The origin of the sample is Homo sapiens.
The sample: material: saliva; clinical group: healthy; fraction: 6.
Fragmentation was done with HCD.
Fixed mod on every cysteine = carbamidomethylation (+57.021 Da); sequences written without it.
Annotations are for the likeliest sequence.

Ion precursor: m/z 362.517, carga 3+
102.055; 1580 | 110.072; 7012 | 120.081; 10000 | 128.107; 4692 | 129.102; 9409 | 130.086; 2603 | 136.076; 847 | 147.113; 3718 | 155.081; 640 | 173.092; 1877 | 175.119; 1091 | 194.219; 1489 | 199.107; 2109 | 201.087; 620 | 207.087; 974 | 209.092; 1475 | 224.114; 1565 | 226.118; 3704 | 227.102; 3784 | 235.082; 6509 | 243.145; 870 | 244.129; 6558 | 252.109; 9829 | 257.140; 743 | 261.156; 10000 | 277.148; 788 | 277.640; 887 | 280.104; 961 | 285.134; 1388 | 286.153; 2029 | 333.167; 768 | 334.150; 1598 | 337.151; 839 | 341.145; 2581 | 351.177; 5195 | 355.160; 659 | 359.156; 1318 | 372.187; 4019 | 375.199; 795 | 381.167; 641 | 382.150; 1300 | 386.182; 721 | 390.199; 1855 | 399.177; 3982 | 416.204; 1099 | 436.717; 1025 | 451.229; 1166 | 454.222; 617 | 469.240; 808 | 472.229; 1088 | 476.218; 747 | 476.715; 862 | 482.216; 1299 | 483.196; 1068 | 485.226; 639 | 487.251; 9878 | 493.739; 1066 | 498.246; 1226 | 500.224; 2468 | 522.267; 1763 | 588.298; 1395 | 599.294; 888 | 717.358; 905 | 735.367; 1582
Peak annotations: 147.113 y1; 261.156 y2; 390.199 y3; 487.251 y4; 244.129 y4++; 588.298 y5; 735.367 y6; 436.717 y7++; 493.739 y8++; 351.177 b3; 498.246 b4; 599.294 b5; 129.102 y1-H2O; 130.086 y1-NH3; 243.145 y2-H2O; 372.187 y3-H2O; 469.240 y4-H2O; 717.358 y6-H2O; 485.226 y8-NH3++; 333.167 b3-H2O; 334.150 b3-NH3; 199.107 int TP; 209.092 int PE-H2O; 224.114 int NH-CO; 227.102 int PE; 252.109 int NH; 257.140 int HF-CO; 285.134 int HF; 341.145 int PEN; 386.182 int HFT; 399.177 int NHF; 500.224 int NHFT; 102.055 imm E; 110.072 imm H; 120.081 imm F
Candidates, best first:
- VNHFTPENK | very high
Molecular formula: C48H72N14O15; From protein: Transcobalamin-1 (TCN1, P20061); Location: 167-175; Taxon: Homo sapiens; Order taken from the database: none